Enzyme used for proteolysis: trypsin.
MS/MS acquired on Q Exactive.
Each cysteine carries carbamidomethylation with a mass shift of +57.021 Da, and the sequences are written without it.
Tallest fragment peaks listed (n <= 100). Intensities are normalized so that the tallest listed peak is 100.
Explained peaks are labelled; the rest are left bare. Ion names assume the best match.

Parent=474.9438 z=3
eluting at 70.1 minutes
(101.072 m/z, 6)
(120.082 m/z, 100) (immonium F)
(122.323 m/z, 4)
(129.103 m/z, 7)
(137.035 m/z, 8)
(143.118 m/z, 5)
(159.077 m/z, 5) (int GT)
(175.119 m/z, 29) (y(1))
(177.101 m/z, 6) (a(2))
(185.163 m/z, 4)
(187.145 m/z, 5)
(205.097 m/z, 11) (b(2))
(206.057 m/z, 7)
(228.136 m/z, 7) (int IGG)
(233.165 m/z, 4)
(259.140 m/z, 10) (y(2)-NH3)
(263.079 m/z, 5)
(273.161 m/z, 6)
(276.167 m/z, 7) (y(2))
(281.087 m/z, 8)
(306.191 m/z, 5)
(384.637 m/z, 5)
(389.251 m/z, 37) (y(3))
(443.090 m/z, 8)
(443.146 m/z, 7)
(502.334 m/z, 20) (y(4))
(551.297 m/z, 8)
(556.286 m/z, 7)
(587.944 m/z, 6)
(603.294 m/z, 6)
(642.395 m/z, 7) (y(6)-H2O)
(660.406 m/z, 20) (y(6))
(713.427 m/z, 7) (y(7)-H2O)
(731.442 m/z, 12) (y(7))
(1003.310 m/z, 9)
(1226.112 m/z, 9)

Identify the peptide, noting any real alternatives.
1. FGFIGGIAGTIITR (prob. 99%)